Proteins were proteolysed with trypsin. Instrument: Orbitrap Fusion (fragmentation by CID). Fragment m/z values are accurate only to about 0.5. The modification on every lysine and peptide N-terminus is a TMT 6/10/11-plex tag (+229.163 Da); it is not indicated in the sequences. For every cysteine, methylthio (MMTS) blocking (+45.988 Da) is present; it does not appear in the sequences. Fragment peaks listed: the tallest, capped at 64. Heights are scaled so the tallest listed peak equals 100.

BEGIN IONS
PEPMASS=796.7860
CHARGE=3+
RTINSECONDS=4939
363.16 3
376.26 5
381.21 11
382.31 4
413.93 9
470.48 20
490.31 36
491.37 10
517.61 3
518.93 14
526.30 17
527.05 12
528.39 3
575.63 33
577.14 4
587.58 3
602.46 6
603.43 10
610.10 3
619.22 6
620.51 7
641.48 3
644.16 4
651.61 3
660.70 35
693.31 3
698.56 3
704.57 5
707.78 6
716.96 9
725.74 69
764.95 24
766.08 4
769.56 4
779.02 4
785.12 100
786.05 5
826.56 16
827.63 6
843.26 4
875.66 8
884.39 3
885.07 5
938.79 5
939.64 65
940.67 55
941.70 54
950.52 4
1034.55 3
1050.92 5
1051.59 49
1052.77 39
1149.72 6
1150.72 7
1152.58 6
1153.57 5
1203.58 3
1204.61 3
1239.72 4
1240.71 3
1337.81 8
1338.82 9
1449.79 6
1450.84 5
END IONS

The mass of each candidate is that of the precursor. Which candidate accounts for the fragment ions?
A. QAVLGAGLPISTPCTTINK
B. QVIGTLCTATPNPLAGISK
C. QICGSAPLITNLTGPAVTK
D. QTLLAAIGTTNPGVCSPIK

Pick A, QAVLGAGLPISTPCTTINK.

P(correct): 99%
Annotation: y(1) at 376.26 | y(2) at 490.31 | y(3) at 603.43 | y(4) at 704.57 | y(7) at 1051.59 | y(7)++ at 526.30 | y(8) at 1152.58 | y(9) at 1239.72 | y(9)++ at 620.51 | y(11) at 1449.79 | y(11)++ at 725.74 | b(3) at 528.39 | b(4) at 641.48 | b(5) at 698.56 | b(6) at 769.56 | b(7) at 826.56 | b(7)++ at 413.93 | b(8) at 939.64 | b(8)++ at 470.48 | b(9)++ at 518.93 | b(10) at 1149.72 | b(10)++ at 575.63 | b(12) at 1337.81 | y(7)-NH3 at 1034.55 | b(12)-H2O++ at 660.70 | y(2) iso1 at 491.37 | b(7) iso1 at 827.63 | y(7) iso1 at 1052.77 | y(8) iso1 at 1153.57 | y(9) iso1 at 1240.71 | y(11) iso1 at 1450.84